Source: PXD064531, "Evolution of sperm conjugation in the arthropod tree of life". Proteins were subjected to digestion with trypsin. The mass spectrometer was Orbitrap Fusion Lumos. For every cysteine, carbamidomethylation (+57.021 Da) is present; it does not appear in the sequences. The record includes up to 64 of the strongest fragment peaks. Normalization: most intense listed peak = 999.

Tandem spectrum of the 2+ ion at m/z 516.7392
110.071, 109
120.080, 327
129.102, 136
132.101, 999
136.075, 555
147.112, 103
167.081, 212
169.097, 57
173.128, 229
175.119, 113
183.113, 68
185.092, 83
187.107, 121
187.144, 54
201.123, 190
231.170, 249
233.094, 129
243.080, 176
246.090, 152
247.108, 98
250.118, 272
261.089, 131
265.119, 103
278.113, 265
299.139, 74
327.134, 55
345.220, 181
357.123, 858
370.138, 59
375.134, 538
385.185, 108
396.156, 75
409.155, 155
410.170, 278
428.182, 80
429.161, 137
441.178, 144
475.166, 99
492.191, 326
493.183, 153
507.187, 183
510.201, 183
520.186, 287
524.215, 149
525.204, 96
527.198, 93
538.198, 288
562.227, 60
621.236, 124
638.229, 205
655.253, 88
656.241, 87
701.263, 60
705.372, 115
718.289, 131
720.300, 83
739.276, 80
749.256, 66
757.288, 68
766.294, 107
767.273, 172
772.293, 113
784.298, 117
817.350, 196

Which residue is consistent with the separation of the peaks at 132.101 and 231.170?
The residue mass of valine (V) is 99.068, which matches the gap of 99.069.

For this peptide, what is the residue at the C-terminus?
Leucine or isoleucine, L/I.

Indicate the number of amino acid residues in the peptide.
Length: 8 residues.

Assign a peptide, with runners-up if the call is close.
1) EMNYYTVL, probability 99%

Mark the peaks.
* 132.10 = y1
* 357.12 = b3-18
* 136.08 = imm. Y
* 375.13 = b3
* 538.20 = b4
* 520.19 = b4-18
* 410.17 = int. YYT-18
* 231.17 = y2
* 510.20 = a4
* 243.08 = b2-18
* 409.16 = int. MNY
* 441.18 = int. NYY
* 261.09 = b2
* 233.09 = a2
* 784.30 = b6-18
* 428.18 = int. YYT
* 701.26 = b5

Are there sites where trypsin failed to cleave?
None.